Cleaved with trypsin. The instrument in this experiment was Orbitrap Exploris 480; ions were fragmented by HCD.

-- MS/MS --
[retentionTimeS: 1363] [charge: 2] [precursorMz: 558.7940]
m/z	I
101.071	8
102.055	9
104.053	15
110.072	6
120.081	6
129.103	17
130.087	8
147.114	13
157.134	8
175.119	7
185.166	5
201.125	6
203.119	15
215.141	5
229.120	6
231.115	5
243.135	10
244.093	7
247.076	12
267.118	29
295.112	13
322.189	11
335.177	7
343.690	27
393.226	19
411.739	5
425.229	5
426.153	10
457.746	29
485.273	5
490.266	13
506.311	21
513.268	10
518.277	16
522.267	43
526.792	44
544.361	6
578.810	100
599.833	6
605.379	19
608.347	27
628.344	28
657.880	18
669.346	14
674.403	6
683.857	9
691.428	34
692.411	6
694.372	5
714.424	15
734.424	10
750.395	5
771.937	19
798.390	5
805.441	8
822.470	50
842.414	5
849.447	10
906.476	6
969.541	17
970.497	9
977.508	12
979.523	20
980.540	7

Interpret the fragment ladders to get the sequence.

The 2+ precursor at m/z 558.7940 corresponds to a neutral mass of 1115.573 Da.

y ions in order from the C-terminus, measured from water plus a proton (19.018):
y1 147.114: +128.096 = K
y? 544.361: +397.247 = a stretch that the mass alone does not identify
y? 691.428: +147.067 = F
y? 822.470: +131.042 = M
y? 969.541: +147.071 = F
Step from the last y ion to MH+: 147.04 = M(+15.99)

b ladder (N-terminus first), start = proton (1.007):
b2 295.112: +294.105 = possibly F + M(+15.99), or M + Y
b3 426.153: +131.041 = M
b? 842.414: +416.261 = a stretch that the mass alone does not identify
From the last b ion to the whole peptide (MH+ - H2O): 256.16 = possibly K + Q

The complement of y 544.361 lies 269.19 from b 842.414: possibly L/I + R
The complement of y 147.114 lies 128.06 from b 842.414: Q

So far the sequence reads M[Oxidation]FMF[gap 269.19]QK, with masses in place of the unread parts.

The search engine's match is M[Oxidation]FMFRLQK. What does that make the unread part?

RL weighs 269.185, for the gap of 269.19.
Total: 1115.562 Da calculated, 1115.573 Da from the precursor.

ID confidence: 0.99
Marked peaks: Imm-Q (101.071), Imm-M (104.053), Imm-F (120.081), y1-H2O (129.103), y1-NH3 (130.087), y1 (147.114), b2-CH4SO (231.115), a2 (267.118), b2 (295.112), y6^2 (411.739), b3 (426.153), y7^2 (485.273), precursor-CH4SO^2 (526.792), y4 (544.361), y5-NH3 (674.403), y5 (691.428), y6-NH3 (805.441), y6 (822.470), b6 (842.414), b7-CH4SO (906.476), y7 (969.541)
Likely also present: AIHALVEDQVLEVEPGRNSR [z=4] - y1 (175.119), b3 (322.189), b4 (393.226), b5 (506.311), b6 (605.379), b7 (734.424), b8 (849.447), b9 (977.508)